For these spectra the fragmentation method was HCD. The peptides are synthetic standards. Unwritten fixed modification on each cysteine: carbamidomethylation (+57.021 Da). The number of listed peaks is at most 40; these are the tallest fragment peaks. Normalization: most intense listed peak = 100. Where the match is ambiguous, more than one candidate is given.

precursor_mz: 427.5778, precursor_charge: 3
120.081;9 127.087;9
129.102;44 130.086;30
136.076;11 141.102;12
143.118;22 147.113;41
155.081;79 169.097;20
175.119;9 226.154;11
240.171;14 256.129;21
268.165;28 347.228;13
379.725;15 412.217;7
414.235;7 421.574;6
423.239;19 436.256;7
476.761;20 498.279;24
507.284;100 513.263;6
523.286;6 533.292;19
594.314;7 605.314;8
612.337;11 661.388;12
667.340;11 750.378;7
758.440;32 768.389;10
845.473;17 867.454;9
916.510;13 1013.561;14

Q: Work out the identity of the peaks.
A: {"147.113": "y1 +K", "347.228": "y3 +TV", "533.292": "y5 +AD", "661.388": "y6 +K", "758.440": "y7 +P", "379.725": "y7^2", "845.473": "y8 +S", "423.239": "y8^2", "916.510": "y9 +A", "1013.561": "y10 +P", "507.284": "y10^2", "155.081": "b2 +PG", "268.165": "b3 +I", "436.256": "b5 +PA", "523.286": "b6 +S", "129.102": "y1-H2O", "130.086": "y1-NH3", "414.235": "y8-H2O^2", "498.279": "y10-H2O^2", "127.087": "a2", "240.171": "a3", "421.574": "p-H2O^3", "141.102": "PA-CO internal", "169.097": "PA internal", "226.154": "PK internal", "256.129": "PAS internal", "412.217": "PKAD internal", "513.263": "PKADT internal", "612.337": "PKADTV internal"}

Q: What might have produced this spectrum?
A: PGIPASPKADTVK
Assignment confidence: high, 99%
Other candidates: -

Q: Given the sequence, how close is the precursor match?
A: m/z calculated: 427.5785. Resulting error: -1.6 ppm.

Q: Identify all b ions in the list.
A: b2, b3, b5 and b6.

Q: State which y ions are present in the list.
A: y1, y3, y5, y6, y7, y8, y9 and y10.